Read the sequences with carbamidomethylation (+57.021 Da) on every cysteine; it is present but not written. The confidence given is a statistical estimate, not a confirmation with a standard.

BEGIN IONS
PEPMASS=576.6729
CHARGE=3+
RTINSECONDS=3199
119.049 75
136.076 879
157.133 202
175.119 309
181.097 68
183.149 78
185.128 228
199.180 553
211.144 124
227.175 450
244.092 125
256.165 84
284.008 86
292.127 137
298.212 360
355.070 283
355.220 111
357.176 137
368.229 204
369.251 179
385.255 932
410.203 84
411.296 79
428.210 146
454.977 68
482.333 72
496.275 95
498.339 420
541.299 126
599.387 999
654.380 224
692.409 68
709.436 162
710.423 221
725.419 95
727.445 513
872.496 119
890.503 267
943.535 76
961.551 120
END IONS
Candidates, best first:
  ILALAGDLAYQTLPLR [very high]
Modifications: none; Chemical formula: C80H134N20O22; Theoretical neutral mass: 1726.9982 Da; Precursor mass error: -0.7 ppm; Cleavages seen: 12 of 15; Precursor neutral mass: 1726.997 Da; Order not fixed by the main ion series: G6-D7, P14-L15
Fragment assignments: imm Y at 136.076; int(LA-CO) at 157.133; y1 at 175.119; int(LP-CO) at 183.149; int(LA) at 185.128; a2 at 199.180; int(LP) at 211.144; b2 at 227.175; int(AGD) at 244.092; int(ALA) at 256.165; int(YQ) at 292.127; b3 at 298.212; y6-H2O^2 at 355.220; int(LAGD) at 357.176; y3-NH3 at 368.229; int(LALA) at 369.251; y3 at 385.255; b4 at 411.296; b5 at 482.333; y4 at 498.339; y5 at 599.387; b7 at 654.380; y6-H2O at 709.436; y6-NH3 at 710.423; y6 at 727.445; y7-H2O at 872.496; y7 at 890.503; y8-H2O at 943.535; y8 at 961.551

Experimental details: Sample from Homo sapiens. Acquired with HCD fragmentation.